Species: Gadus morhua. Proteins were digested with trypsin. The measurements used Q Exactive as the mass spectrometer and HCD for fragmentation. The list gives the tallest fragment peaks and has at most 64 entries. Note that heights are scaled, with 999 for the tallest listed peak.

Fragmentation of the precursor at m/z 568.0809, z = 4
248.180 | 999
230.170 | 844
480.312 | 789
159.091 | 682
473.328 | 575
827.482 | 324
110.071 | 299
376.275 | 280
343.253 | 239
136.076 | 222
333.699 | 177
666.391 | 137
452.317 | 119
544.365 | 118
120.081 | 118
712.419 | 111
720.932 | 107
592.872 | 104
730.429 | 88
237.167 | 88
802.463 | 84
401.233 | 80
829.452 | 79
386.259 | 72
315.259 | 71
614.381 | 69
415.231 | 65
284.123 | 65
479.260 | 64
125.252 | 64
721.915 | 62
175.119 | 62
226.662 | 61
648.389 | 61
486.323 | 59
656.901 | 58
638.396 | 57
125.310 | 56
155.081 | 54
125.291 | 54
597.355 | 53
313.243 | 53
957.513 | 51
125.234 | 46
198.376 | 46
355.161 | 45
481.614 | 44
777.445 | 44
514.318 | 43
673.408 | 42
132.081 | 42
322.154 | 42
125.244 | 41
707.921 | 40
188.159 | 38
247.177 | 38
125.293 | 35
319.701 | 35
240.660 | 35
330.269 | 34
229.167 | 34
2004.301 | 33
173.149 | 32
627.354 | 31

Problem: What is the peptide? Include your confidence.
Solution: {"(tmt)-LHWYQQK(tmt)PGEAPK(tmt)": "near certain, 99%"}

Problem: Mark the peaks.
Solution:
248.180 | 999 [?]
230.170 | 844 [cleaved tag]
480.312 | 789 [b2]
159.091 | 682 [imm W]
473.328 | 575 [y2]
827.482 | 324 [y6]
110.071 | 299 [imm H]
376.275 | 280 [y1]
343.253 | 239 [b1]
136.076 | 222 [imm Y]
333.699 | 177 [b3 2+]
666.391 | 137 [b3]
452.317 | 119 [a2]
544.365 | 118 [y3]
120.081 | 118 [?]
712.419 | 111 [y5-H2O]
720.932 | 107 [y9 2+]
592.872 | 104 [y7 2+]
730.429 | 88 [y5]
237.167 | 88 [y2 2+]
802.463 | 84 [y10 2+]
401.233 | 80 [?]
829.452 | 79 [b4]
386.259 | 72 [?]
315.259 | 71 [a1]
614.381 | 69 [int QQK(tmt)]
415.231 | 65 [b4 2+]
284.123 | 65 [int PGE]
479.260 | 64 [b5 2+]
125.252 | 64 [?]
721.915 | 62 [b7 2+]
175.119 | 62 [?]
226.662 | 61 [?]
648.389 | 61 [?]
486.323 | 59 [int QK(tmt)]
656.901 | 58 [y8 2+]
638.396 | 57 [a3]
125.310 | 56 [?]
155.081 | 54 [int PG]
125.291 | 54 [?]
597.355 | 53 [?]
313.243 | 53 [?]
957.513 | 51 [b5]
125.234 | 46 [?]
198.376 | 46 [?]
355.161 | 45 [int PGEA]
481.614 | 44 [b7 3+]
777.445 | 44 [int YQQK(tmt)]
514.318 | 43 [?]
673.408 | 42 [y4]
132.081 | 42 [?]
322.154 | 42 [?]
125.244 | 41 [?]
707.921 | 40 [?]
188.159 | 38 [?]
247.177 | 38 [?]
125.293 | 35 [?]
319.701 | 35 [?]
240.660 | 35 [b2 2+]
330.269 | 34 [?]
229.167 | 34 [?]
2004.301 | 33 [?]
173.149 | 32 [?]
627.354 | 31 [?]